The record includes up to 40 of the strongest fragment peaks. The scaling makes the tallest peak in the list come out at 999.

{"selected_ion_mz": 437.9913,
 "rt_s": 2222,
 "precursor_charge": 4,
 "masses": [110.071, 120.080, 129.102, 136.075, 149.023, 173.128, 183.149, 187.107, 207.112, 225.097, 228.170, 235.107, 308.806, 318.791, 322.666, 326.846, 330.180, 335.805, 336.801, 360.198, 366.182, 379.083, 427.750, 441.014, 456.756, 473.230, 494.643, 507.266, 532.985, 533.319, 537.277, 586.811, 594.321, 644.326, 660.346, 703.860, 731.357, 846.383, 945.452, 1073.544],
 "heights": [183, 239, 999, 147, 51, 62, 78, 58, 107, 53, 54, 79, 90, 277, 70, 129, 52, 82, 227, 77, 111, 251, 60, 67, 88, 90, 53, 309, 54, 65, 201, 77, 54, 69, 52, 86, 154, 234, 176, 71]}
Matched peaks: 507.266 y4+ | 120.080 immonium F | 846.383 y7+ | 537.277 y9++ | 110.071 immonium H | 945.452 y8+ | 731.357 y6+ | 366.182 y6++ | 207.112 int(SF-CO) | 473.230 y8++ | 703.860 y12++ | 235.107 int(SF) | 586.811 y10++ | 360.198 y3+ | 1073.544 y9+ | 322.666 y5++ | 644.326 y5+ | 228.170 int(VK) | 225.097 int(SH) | 660.346 y11++
Best match: TKLSFVKVDSHFRQG (confidence 98%)
Modifications: none | Elemental formula: C79H125N23O22 | Theoretical neutral mass: 1747.9370 Da | Intensity explained: 46% | Bond coverage: 10 of 14 | Protein match: Alpha-2-macroglobulin (A2M, P01023) | Protein positions: 348-362

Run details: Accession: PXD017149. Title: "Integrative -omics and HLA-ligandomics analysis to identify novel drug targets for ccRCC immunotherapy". Species: Homo sapiens. HLA ligandomics of clear cell renal cell carcinoma tumors, paired non-tumor kidney tissue and benign tissues was used to find tumor-exclusive HLA-presented peptides. These were intersected with ccRCC-enriched pathway genes from transcriptomics to propose immunotherapy targets. Sample conditions: material: tumor tissue; clinical group: clear cell renal cell carcinoma; extract: HLA class II peptides (Tü39 and L243 immunoprecipitation). No digest: the peptides were measured without adding a protease. Peptides were fragmented with HCD and the spectra were recorded on LTQ Orbitrap.